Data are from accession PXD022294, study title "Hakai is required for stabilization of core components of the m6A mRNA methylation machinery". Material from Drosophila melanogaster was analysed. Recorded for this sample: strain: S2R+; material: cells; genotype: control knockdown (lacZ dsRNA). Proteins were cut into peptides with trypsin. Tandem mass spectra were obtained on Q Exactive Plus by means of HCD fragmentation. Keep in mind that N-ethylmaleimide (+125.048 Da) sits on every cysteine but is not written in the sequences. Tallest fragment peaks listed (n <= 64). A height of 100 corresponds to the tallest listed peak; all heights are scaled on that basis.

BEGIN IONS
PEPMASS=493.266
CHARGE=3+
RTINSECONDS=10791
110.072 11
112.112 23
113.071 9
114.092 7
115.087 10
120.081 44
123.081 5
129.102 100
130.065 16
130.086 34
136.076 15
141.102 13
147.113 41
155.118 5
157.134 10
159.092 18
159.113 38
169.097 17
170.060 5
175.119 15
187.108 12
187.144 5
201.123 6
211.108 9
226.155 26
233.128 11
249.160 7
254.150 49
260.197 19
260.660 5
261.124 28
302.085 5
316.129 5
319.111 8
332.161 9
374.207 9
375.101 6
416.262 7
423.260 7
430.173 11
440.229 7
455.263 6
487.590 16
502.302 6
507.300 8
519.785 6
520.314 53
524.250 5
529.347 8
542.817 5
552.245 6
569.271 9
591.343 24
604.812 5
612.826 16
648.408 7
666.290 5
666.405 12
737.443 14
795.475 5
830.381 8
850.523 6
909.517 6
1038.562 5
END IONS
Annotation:
* 147.113 = y(1)+ +K
* 260.197 = y(2)+ +I
* 423.260 = y(3)+ +Y
* 520.314 = y(4)+ +P
* 260.660 = y(4)++
* 648.408 = y(5)+ +K
* 795.475 = y(6)+ +F
* 909.517 = y(7)+ +N
* 455.263 = y(7)++
* 1038.562 = y(8)+ +E
* 519.785 = y(8)++
* 612.826 = y(9)++ +W
* 254.150 = b(2)+ +[Delta:H(2)C(2)]-LN
* 440.229 = b(3)+ +W
* 569.271 = b(4)+ +E
* 830.381 = b(6)+ +NF
* 129.102 = y(1)-H2O+
* 130.086 = y(1)-NH3+
* 502.302 = y(4)-H2O+
* 552.245 = b(4)-NH3+
* 666.290 = b(5)-NH3+
* 112.112 = a(1)+
* 226.155 = a(2)+
* 487.590 = precursor-NH3+++
* 233.128 = PY-CO internal
* 261.124 = PY internal
* 316.129 = WE internal
* 374.207 = PYI internal
* 430.173 = NWE internal
* 120.081 = imm(F)
* 136.076 = imm(Y)
* 159.092 = imm(W)
Assignment: [Delta:H(2)C(2)]-LNWENFKPYIK [85%] or something else [15%]
Mods: an acetaldehyde adduct on the N-terminus
Calculated mass: 1476.7765 Da
Explained intensity: 65%
Bond coverage: 9 of 10
Observed mass: 1476.776 Da